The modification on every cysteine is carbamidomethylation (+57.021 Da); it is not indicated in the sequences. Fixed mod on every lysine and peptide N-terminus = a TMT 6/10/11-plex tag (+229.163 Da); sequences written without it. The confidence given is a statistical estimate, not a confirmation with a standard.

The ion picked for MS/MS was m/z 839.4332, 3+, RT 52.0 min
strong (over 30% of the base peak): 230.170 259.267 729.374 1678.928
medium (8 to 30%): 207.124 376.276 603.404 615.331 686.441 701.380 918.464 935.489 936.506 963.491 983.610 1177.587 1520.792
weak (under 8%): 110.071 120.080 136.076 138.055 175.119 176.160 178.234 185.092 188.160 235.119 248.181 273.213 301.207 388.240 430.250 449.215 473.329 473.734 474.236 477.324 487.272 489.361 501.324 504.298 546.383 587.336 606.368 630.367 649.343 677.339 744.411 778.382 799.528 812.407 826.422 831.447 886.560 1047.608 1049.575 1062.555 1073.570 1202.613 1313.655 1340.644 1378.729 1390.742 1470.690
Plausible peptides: {"AEGQNPHVN[+0.9840]YEPSIM[+15.9949]GGLK": 0.98}
Mods: deamidation on N9 and oxidation on M15 | Formula: C104[13C]8H176N26[15N]2O35S | Calculated monoisotopic mass: 2515.2783 Da | Explained intensity: 53% | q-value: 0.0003
What each peak is: 110.071 -> imm(H), 136.076 -> imm(Y), 230.170 -> cleaved tag, 273.213 -> a(1), 301.207 -> b(1), 376.276 -> y(1), 430.250 -> b(2), 449.215 -> int. PHVN[+0.9840], 473.734 -> b(7)-NH3^2, 487.272 -> b(3), 489.361 -> y(2), 546.383 -> y(3), 587.336 -> a(4), 603.404 -> y(4), 615.331 -> b(4), 686.441 -> y(5)-CH4SO, 701.380 -> a(5), 729.374 -> b(5), 799.528 -> y(6)-CH4SO, 826.422 -> b(6), 886.560 -> y(7)-CH4SO, 935.489 -> a(7), 963.491 -> b(7), 983.610 -> y(8)-CH4SO, 1047.608 -> y(8), 1062.555 -> b(8), 1177.587 -> b(9), 1340.644 -> b(10), 1390.742 -> y(11)-CH4SO

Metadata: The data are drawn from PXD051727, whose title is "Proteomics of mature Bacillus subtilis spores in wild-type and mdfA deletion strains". This one is from Bacillus subtilis PY79. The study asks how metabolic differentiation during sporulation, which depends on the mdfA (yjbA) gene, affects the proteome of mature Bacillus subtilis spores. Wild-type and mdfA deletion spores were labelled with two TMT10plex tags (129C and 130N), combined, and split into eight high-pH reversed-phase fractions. The digest was prepared with trypsin. Spectra from Orbitrap Fusion.